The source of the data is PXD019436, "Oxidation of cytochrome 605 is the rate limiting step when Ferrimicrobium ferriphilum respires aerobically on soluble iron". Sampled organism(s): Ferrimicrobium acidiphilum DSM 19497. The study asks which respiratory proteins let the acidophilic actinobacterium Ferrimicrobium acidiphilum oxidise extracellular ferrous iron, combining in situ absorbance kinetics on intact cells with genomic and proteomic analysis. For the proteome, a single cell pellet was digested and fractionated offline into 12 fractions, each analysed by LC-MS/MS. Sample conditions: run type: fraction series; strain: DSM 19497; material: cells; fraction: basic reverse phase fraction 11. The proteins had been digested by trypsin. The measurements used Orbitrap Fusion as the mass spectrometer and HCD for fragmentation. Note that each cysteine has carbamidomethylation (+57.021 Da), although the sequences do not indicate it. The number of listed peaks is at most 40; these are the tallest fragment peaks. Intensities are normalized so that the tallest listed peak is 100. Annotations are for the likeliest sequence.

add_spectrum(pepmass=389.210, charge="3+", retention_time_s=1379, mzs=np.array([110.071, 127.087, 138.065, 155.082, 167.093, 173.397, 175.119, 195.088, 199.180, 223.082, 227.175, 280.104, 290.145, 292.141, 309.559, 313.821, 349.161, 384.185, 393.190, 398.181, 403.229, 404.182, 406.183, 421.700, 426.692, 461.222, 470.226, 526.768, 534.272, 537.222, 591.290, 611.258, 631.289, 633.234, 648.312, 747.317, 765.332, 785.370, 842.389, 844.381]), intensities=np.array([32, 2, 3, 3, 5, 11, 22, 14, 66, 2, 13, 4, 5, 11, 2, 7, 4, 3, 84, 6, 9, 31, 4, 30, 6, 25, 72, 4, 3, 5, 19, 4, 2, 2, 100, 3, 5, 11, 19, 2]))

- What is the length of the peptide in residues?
  11 residues long.

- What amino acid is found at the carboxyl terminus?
  Arginine, symbol R.

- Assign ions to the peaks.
  110.071 (immonium H) | 127.087 (internal-PG-CO) | 155.082 (internal-PG) | 167.093 (internal-GH-CO) | 175.119 (y1) | 195.088 (internal-GH) | 199.180 (a2) | 227.175 (b2) | 290.145 (y2) | 292.141 (internal-PGH) | 313.821 (y9+++) | 349.161 (internal-PGHG) | 384.185 (y7-H2O++) | 393.190 (y7++) | 403.229 (y3) | 406.183 (internal-PGHGG) | 421.700 (y8++) | 461.222 (y9-H2O++) | 470.226 (y9++) | 526.768 (y10++) | 534.272 (y4) | 537.222 (internal-PGHGGM) | 591.290 (y5) | 631.289 (y6-NH3) | 648.312 (y6) | 785.370 (y7) | 842.389 (y8)

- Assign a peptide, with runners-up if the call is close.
  LLPGHGGMLDR, probability 99%